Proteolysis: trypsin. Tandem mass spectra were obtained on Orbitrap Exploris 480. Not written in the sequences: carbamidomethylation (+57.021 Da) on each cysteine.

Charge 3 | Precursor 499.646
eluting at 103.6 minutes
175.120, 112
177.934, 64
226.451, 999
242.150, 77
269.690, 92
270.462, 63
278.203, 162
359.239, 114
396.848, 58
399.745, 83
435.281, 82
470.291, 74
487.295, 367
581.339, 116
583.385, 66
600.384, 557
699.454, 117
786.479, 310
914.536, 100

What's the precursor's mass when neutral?
Taking the proton mass 1.00728 off the m/z and then multiplying by 3 gives 1495.916 Da.

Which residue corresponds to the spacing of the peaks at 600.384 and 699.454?
The distance between the peaks is 99.070, which fits the residue mass of valine (V), 99.068.

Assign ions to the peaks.
y1+ 175.120
y3+ 359.239
y4+ 487.295
y5+ 600.384
y6+ 699.454
y7+ 786.479
y8+ 914.536
b5+ 583.385
b7++ 399.745
int. IQ 242.150

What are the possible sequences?
KKNVIQSVLQAIR, probability 0.99